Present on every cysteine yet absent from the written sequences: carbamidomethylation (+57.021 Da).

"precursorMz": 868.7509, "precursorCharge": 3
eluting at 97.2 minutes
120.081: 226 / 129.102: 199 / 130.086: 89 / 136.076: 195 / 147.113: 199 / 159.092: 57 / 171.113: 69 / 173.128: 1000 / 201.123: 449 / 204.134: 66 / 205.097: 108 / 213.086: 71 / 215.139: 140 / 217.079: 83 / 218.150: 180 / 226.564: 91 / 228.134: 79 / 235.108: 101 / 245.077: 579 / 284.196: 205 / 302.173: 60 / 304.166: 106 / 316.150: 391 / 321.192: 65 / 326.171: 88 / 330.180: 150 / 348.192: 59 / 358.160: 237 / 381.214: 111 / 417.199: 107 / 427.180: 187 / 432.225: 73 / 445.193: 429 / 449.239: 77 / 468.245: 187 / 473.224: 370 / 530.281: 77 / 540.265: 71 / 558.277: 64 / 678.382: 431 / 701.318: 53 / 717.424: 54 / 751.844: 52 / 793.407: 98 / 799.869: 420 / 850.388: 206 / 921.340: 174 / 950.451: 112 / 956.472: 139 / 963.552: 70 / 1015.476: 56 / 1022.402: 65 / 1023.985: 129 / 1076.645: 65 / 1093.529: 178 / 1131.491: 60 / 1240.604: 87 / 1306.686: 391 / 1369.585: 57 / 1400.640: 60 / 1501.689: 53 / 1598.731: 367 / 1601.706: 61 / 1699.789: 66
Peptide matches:
  SIDEIFSLTPTCFHYDPISYAK, probability 99%
Modified residues: only the fixed ones
Elemental formula: C120H174N26O37S
Mass error: +2.1 ppm
Matched intensity: 77%
Cleavages seen: 18 of 21
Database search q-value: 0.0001
Species: Fervidobacterium pennivorans
Order taken from the database: S1-I2, S7-L8, P17-I18
Labelled peaks: a(2) (173.128), internal-DE (245.077), b(2) (201.123), y(6) (678.382), b(4) (445.193), y(13)++ (799.869), b(3) (316.150), y(13) (1598.731), internal-IDE (358.160), immonium F (120.081), y(14)++ (850.388), y(1)-H2O (129.102), y(1) (147.113), immonium Y (136.076), b(4)-H2O (427.180), y(4) (468.245), y(2) (218.150), y(9) (1093.529), internal-IFS-H2O (330.180), internal-LT (215.139), y(8) (956.472), y(17)++ (1023.985), y(16)++ (950.451), y(3) (381.214), a(4) (417.199), internal-FS (235.108), y(7) (793.407), y(1)-NH3 (130.086), internal-DPI (326.171), y(10) (1240.604), internal-FSLT (449.239), a(5) (530.281), internal-DP (213.086), b(5)-H2O (540.265), y(14) (1699.789), b(5) (558.277), internal-SLT (302.173), y(11) (1400.640), internal-IFS (348.192), y(17)-NH3++ (1015.476), y(12) (1501.689)

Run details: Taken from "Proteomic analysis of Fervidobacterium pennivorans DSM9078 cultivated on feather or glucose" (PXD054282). The sample was sourced from Fervidobacterium pennivorans DSM 9078. Recorded for this sample: strain: DSM 9078; genome: CP003260. The digesting enzyme was trypsin. The measurements were made on Orbitrap Exploris 480.